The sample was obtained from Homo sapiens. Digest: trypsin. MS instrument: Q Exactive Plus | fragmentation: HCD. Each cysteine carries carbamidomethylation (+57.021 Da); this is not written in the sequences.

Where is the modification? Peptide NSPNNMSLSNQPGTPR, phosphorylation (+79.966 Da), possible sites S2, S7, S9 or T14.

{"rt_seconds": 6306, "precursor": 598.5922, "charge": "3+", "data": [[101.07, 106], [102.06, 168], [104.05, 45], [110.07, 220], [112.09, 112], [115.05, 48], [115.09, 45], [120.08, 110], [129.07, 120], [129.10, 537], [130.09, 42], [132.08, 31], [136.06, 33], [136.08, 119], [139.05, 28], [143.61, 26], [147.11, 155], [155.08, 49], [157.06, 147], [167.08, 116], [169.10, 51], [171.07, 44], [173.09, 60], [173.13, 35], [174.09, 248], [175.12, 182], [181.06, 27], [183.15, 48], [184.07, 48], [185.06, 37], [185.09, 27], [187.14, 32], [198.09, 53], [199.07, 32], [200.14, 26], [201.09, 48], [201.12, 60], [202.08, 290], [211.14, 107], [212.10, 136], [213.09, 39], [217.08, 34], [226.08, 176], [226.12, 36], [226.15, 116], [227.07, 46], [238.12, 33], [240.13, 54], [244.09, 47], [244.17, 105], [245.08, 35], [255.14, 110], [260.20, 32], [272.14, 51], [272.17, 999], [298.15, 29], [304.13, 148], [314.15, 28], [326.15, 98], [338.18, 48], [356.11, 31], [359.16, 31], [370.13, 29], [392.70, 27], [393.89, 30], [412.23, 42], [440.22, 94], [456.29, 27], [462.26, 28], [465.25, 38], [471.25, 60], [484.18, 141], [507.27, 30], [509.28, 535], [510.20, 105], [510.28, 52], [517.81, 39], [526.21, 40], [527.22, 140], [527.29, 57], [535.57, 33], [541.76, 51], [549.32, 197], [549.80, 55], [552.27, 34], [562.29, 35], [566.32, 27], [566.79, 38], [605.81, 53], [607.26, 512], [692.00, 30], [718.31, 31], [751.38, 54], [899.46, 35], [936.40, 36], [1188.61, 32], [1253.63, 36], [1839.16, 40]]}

The site is T14, and the peptide is written NSPNNMSLSNQPGT(ph)PR. T14 accounts for y(5)²⁺ at 304.13 and y(5) at 607.26, which S9 cannot do. On the basis of y(5)²⁺ at 304.13, y(5) at 607.26 and y(8) at 936.40, the site that fits is T14, not S7. The ions b(2) at 202.08, y(5)²⁺ at 304.13 and y(5) at 607.26 fit T14 and not S2.

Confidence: firm
Identified fragments:
- y(1), 175.12
- y(2), 272.17
- y(4), 510.20
- y(5), 607.26
- y(5)²⁺, 304.13
- y(8), 936.40
- b(2), 202.08
- b(5), 527.22
- y(2)-NH3, 255.14
- y(4)-H3PO4, 412.23
- y(5)-H3PO4, 509.28
- y(6)-H2O²⁺, 359.16
- y(7)-H3PO4, 751.38
- b(2)-H2O, 184.07
- b(2)-NH3, 185.06
- a(2), 174.09
- int(PNN), 326.15
- immonium Q, 101.07
- immonium M, 104.05
- immonium R-NH3, 112.09